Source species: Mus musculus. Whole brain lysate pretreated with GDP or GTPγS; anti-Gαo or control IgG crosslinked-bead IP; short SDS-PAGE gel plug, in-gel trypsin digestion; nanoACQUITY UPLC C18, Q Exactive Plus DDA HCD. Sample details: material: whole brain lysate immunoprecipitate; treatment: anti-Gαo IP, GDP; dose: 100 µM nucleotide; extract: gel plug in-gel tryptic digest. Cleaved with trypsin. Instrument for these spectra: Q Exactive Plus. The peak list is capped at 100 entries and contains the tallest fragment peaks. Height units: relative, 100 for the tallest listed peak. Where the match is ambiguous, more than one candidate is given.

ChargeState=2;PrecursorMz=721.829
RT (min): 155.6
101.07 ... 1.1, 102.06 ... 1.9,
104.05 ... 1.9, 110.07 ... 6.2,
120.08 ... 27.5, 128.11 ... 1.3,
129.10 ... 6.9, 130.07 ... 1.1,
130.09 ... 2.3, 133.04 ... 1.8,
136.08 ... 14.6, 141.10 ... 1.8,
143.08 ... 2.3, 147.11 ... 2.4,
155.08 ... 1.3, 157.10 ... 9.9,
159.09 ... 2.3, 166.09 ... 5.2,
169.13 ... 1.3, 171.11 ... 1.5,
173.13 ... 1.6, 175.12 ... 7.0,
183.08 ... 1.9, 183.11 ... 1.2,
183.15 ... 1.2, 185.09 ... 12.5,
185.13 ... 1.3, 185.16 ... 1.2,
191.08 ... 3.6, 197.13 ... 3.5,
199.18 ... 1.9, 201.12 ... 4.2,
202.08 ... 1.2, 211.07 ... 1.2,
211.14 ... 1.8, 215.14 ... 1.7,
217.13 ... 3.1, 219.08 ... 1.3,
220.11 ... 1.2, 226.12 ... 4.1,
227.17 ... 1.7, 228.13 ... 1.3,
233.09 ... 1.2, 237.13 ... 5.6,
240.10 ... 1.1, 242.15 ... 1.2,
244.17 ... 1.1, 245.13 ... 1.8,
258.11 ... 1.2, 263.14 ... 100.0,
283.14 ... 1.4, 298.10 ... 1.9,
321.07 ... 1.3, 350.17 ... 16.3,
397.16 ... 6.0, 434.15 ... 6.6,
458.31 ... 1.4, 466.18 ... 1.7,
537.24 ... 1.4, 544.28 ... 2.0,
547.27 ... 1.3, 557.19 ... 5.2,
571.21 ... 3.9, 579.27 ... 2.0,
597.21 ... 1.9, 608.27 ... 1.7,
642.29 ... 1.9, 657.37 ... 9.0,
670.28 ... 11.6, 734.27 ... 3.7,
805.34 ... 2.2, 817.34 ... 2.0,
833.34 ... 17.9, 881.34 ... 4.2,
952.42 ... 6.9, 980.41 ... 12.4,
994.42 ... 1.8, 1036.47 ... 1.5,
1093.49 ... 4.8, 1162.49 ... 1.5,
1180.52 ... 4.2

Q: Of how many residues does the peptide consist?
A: Its length is 11 residues.

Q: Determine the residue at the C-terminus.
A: It is phenylalanine (F).

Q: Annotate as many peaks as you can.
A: 166.09: y1 +F | 263.14: y2 +P | 350.17: y3 +S | 237.13: b2 +VH | 397.16: b3 +C[+57.0215] | 557.19: b4 +C[+57.0215] | 670.28: b5 +L | 833.34: b6 +Y | 980.41: b7 +F | 1093.49: b8 +I | 1180.52: b9 +S | 245.13: y2-H2O | 952.42: a7 | 157.10: internal-SP-CO | 173.13: internal-IS-CO | 183.11: internal-IS-H2O | 185.09: internal-SP | 201.12: internal-IS | 298.10: internal-HC[+57.0215] | 321.07: internal-C[+57.0215]C[+57.0215] | 434.15: internal-C[+57.0215]C[+57.0215]L | 571.21: internal-HC[+57.0215]C[+57.0215]L | 597.21: internal-C[+57.0215]C[+57.0215]LY | 110.07: imm H | 120.08: imm F | 133.04: imm C(cam) | 136.08: imm Y

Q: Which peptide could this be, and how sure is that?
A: VHC[+57.0215]C[+57.0215]LYFISPF
Estimated probability: 99%

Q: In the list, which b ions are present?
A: b2, b3, b4, b5, b6, b7, b8 and b9.